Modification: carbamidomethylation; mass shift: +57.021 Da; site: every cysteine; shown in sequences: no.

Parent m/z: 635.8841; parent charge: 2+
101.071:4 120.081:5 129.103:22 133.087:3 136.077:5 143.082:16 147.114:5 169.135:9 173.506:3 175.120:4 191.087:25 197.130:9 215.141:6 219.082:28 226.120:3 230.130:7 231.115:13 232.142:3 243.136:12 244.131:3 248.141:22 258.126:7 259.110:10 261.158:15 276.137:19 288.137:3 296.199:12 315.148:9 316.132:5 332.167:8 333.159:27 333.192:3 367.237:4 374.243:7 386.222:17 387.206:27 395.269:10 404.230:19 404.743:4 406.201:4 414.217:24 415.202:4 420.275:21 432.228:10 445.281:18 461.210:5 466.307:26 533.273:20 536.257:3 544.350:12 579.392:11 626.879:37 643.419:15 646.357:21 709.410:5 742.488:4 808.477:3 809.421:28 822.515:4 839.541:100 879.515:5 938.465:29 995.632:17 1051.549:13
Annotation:
* 101.071 = a1
* 120.081 = immonium F
* 129.103 = y1-H2O
* 147.114 = y1
* 169.135 = int(VP-CO)
* 197.130 = int(VP)
* 244.131 = y2-NH3
* 248.141 = a2
* 258.126 = b2-H2O
* 259.110 = b2-NH3
* 261.158 = y2
* 276.137 = b2
* 296.199 = int(VPV)
* 315.148 = b3-H2O
* 316.132 = b3-NH3
* 333.159 = b3
* 374.243 = y3
* 395.269 = int(VPVV)
* 404.230 = a4
* 414.217 = b4-H2O
* 415.202 = b4-NH3
* 420.275 = y8²⁺
* 432.228 = b4
* 445.281 = y4
* 466.307 = int(PVVVA)
* 544.350 = y5
* 579.392 = int(PVVVAI)
* 626.879 = precursor-H2O²⁺
* 643.419 = y6
* 709.410 = b7-H2O
* 742.488 = y7
* 808.477 = b8-H2O
* 822.515 = y8-NH3
* 839.541 = y8
* 879.515 = b9-H2O
* 995.632 = y10
First choice: QFGVPVVVAINK, probability 99%
Formula: C60H99N15O15 | Precursor error: +7.2 ppm | Source protein: C-1-tetrahydrofolate synthase, cytoplasmic (ADE3, P07245) | Position in protein: 759-770 | Taxon: Saccharomyces cerevisiae | Order taken from the database: Q1-F2

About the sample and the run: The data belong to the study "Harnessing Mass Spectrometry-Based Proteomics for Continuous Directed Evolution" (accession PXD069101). Sample origin: Saccharomyces cerevisiae. The sample: method: nano C18 LC, Orbitrap Fusion DDA, label-free. Protease for the digest: trypsin. For these spectra the fragmentation method was HCD.